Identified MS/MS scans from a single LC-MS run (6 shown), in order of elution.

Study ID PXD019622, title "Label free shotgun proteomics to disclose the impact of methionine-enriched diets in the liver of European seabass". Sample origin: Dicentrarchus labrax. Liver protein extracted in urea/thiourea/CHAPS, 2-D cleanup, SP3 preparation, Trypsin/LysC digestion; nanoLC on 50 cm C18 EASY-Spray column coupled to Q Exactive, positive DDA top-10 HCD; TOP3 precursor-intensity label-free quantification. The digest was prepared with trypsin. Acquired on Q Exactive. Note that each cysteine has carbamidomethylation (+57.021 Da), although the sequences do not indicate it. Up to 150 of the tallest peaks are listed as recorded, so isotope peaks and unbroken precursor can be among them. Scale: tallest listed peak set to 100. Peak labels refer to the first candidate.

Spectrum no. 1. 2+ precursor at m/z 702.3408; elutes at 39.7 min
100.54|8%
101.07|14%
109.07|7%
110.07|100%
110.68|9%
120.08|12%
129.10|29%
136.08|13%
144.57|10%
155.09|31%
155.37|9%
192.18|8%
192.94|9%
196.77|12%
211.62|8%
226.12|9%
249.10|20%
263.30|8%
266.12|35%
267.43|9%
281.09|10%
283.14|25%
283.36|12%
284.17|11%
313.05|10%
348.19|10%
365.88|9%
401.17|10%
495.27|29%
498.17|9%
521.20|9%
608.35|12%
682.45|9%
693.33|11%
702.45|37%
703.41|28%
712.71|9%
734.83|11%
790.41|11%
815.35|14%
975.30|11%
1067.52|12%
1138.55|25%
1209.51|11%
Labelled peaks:
110.07,imm(H)
266.12,b2
129.10,y1-H2O
1138.55,y10
249.10,b2-NH3
815.35,b7
101.07,imm(Q)
1067.52,y9
120.08,imm(F)
693.33,parent-H2O++
348.19,y3
Suggested sequence: HQAFMAELQSNK (90%)

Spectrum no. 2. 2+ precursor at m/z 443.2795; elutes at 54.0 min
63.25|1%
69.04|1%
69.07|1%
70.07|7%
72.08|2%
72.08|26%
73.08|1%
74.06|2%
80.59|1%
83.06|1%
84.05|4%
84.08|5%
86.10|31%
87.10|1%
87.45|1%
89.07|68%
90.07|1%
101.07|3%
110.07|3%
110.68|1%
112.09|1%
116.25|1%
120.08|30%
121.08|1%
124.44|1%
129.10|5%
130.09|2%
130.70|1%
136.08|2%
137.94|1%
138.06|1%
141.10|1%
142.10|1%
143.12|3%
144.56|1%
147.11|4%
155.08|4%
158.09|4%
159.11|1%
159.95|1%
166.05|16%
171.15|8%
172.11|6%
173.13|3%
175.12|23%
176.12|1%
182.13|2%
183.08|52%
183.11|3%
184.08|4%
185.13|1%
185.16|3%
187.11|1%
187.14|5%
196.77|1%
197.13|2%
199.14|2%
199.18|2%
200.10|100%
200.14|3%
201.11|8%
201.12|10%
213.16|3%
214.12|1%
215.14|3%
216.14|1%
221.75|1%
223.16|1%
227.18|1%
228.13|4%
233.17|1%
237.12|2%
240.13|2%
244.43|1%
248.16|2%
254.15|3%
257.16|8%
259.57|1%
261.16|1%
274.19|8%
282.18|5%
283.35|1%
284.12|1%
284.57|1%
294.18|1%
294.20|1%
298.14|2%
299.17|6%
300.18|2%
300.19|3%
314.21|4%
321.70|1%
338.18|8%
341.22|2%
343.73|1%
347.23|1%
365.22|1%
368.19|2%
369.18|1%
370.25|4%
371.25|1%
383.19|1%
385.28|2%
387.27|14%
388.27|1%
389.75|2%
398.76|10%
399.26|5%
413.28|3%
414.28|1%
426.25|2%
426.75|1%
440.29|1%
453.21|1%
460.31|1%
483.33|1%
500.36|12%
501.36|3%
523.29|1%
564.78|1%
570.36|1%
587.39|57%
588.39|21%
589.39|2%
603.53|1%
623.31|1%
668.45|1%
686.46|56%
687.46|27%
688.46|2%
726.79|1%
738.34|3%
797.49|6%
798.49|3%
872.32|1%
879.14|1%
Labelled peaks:
200.10,b2
587.39,y5
686.46,y6
183.08,b2-NH3
86.10,imm(L/I)
687.46,y6 isotope
72.08,imm(V)
175.12,y1
588.39,y5 isotope
387.27,y3
500.36,y4
201.12,int(SL)
398.76,y7-H2O++
201.11,b2 isotope
274.19,y2
257.16,y2-NH3
172.11,a2
797.49,y7-NH3
299.17,b3
282.18,int(VSL-H2O)
399.26,y7-H2O++ isotope
314.21,int(SLL)
84.05,imm(Q-NH3)
370.25,y3-NH3
184.08,b2-NH3 isotope
158.09,y1-NH3
228.13,int(QV)
213.16,int(LV)
798.49,y7-NH3 isotope
413.28,int(VSLL)
185.16,int(LV-CO)
173.13,int(SL-CO)
183.11,int(SL-H2O)
501.36,y4 isotope
200.14,int(QV-CO)
101.07,imm(Q)
300.19,int(VSL)
688.46,y6 2nd isotope
199.18,int(LL-CO)
589.39,y5 2nd isotope
368.19,b4-H2O
300.18,b3 isotope
570.36,y5-NH3
187.11,int(VS)
73.08,imm(V) isotope
227.18,int(LL)
483.33,y4-NH3
87.10,imm(L/I) isotope
369.18,b4-NH3
176.12,y1 isotope
371.25,y3-NH3 isotope
159.11,int(VS-CO)
668.45,y6-H2O
414.28,int(VSLL) isotope
343.73,y6++
294.20,y5++
112.09,imm(R-NH3)
388.27,y3 isotope
Suggested sequence: AQVSLLVR (99%)

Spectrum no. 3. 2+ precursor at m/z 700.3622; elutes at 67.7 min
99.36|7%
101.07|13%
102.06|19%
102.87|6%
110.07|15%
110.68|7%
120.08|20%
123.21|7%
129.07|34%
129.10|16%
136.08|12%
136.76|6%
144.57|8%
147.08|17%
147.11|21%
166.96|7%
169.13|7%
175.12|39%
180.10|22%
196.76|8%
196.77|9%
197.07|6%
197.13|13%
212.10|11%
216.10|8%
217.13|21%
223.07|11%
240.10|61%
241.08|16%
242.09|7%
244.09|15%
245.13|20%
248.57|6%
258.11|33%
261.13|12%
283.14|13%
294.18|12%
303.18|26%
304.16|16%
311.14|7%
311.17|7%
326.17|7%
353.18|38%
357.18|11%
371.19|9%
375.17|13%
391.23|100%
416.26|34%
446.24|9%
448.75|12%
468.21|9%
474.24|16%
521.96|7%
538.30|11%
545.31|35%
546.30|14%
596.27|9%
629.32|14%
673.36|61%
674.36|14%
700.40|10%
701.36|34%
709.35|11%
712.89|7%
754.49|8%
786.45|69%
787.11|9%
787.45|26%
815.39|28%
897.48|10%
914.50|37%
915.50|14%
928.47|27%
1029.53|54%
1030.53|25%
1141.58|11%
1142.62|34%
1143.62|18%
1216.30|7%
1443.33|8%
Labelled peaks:
786.45,y6
673.36,y5
240.10,b2-H2O
1029.53,y8
175.12,y1
353.18,b3-H2O
914.50,y7
545.31,y4
1142.62,y9
416.26,y3
258.11,b2
787.45,y6 isotope
303.18,y2
1030.53,y8 isotope
102.06,a1
1143.62,y9 isotope
241.08,b2-NH3
244.09,int(DQ)
546.30,y4 isotope
674.36,y5 isotope
915.50,y7 isotope
101.07,imm(Q)
448.75,y7-H2O++
357.18,int(QLD)
709.35,b6-H2O
897.48,y7-NH3
371.19,b3
468.21,b4-H2O
596.27,b5-H2O
216.10,int(DQ-CO)
Suggested sequence: EQLDQLQELQR (99%)

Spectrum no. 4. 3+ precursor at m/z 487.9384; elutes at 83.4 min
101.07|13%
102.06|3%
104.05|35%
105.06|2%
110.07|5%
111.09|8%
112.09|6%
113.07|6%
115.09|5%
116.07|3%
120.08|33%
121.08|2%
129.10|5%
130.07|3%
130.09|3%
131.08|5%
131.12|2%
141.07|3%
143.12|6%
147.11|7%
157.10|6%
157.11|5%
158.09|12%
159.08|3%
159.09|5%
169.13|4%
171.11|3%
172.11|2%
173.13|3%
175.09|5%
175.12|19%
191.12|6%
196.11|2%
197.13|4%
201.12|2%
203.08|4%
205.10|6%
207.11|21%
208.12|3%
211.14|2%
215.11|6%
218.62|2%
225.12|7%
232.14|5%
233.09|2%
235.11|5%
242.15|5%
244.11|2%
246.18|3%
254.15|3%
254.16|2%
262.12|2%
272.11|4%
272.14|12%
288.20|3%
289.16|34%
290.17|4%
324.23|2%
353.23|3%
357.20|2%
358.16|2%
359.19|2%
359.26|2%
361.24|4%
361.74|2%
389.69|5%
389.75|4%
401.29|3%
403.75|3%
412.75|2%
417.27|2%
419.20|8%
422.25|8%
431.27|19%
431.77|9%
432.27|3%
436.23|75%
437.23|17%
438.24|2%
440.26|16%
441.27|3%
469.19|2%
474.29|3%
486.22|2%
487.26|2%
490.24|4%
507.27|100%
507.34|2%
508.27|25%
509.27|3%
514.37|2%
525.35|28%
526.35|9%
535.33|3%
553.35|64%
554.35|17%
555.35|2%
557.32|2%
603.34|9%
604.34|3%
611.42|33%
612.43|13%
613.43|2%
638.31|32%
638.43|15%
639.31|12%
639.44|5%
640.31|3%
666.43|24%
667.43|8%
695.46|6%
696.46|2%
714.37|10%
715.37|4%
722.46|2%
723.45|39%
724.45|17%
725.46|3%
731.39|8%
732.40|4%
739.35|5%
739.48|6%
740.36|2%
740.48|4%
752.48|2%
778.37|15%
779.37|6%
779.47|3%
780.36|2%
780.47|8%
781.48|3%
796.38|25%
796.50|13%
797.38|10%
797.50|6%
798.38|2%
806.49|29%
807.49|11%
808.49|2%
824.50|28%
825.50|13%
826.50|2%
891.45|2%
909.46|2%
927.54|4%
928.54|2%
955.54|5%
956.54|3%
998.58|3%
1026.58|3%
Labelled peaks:
507.27,y5
436.23,y4
553.35,b5
723.45,b7
104.05,imm(M)
289.16,y3
120.08,imm(F)
638.31,y6
806.49,b8-H2O
525.35,a5
824.50,b8
508.27,y5 isotope
796.38,y8
666.43,b6
175.12,y1
437.23,y4 isotope
554.35,b5 isotope
724.45,b7 isotope
440.26,b4
638.43,a6
778.37,y8-H2O
796.50,a8
825.50,b8 isotope
158.09,y1-NH3
639.31,y6 isotope
272.14,y3-NH3
807.49,b8-H2O isotope
797.38,y8 isotope
526.35,a5 isotope
667.43,b6 isotope
419.20,y4-NH3
422.25,b4-H2O
779.37,y8-H2O isotope
205.10,int(TM-CO)
797.50,a8 isotope
143.12,int(LG-CO)
215.11,y2-NH3
695.46,a7
112.09,imm(R-NH3)
955.54,b9
232.14,y2
739.35,y7
389.69,y8-H2O++
175.09,int(MA-CO)
639.44,a6 isotope
131.08,int(GT-CO)
157.11,y1-H2O
490.24,y5-NH3
197.13,int(PV)
927.54,a9
203.08,int(MA)
169.13,int(PV-CO)
290.17,y3 isotope
403.75,b8-H2O++
1026.58,b10
353.23,b3
509.27,y5 2nd isotope
171.11,int(LG)
159.08,int(GT)
441.27,b4 isotope
535.33,b5-H2O
640.31,y6 2nd isotope
141.07,int(GT-H2O)
173.13,int(SL-CO)
956.54,b9 isotope
998.58,a10
725.46,b7 2nd isotope
201.12,int(SL)
233.09,int(TM)
798.38,y8 2nd isotope
218.62,y4++
808.49,b8-H2O 2nd isotope
555.35,b5 2nd isotope
412.75,b8++
121.08,imm(F) isotope
780.36,y8-H2O 2nd isotope
740.36,y7 isotope
438.24,y4 2nd isotope
928.54,a9 isotope
909.46,y9
891.45,y9-H2O
696.46,a7 isotope
826.50,b8 2nd isotope
254.16,b2
262.12,int(FGG)
105.06,imm(M) isotope
Suggested sequence: RPVSLLGTMAFGGR (99%)

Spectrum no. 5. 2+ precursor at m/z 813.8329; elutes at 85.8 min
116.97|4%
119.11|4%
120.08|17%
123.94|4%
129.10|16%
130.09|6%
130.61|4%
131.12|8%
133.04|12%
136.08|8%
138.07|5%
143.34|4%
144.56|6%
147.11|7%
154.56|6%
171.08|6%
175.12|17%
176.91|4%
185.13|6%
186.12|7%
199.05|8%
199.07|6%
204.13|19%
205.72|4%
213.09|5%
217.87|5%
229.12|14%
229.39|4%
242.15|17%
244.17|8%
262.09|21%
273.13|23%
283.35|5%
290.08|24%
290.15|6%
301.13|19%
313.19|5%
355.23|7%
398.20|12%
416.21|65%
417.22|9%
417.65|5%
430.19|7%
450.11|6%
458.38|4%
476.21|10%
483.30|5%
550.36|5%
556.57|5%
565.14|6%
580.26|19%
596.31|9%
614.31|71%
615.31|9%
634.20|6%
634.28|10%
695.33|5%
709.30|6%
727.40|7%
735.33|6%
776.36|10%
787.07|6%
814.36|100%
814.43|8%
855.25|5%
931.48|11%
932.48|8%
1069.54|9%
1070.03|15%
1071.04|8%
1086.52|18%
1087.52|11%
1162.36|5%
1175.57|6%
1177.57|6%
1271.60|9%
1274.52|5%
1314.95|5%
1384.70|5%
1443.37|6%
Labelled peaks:
614.31,y6
416.21,y4
290.08,b2
262.09,a2
204.13,y2
120.08,imm(F)
129.10,y1-H2O
133.04,a1
398.20,y4-H2O
931.48,y9
417.22,y4 isotope
615.31,y6 isotope
596.31,y6-H2O
147.11,y1
727.40,y7
186.12,y2-H2O
450.11,b3
565.14,b4
1177.57,y11
130.09,y1-NH3
213.09,int(PD)
Suggested sequence: CECDMGFIPTPDGK (99%)

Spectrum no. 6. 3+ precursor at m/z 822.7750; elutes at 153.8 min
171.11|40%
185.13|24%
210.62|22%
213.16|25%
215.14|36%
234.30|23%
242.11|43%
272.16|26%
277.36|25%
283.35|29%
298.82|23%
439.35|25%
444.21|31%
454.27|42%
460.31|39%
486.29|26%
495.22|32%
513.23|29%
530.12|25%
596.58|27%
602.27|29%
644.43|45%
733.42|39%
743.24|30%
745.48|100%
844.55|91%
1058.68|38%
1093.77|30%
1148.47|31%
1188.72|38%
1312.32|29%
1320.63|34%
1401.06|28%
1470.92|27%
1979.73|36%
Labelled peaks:
745.48,y7
844.55,y8
644.43,y6
171.11,b2
460.31,y4
1058.68,y10
444.21,b5
513.23,b6-H2O
602.27,b7
272.16,int(SAI)
Suggested sequence: AVSDASAADYGSAIETLVTAISLIK (90%)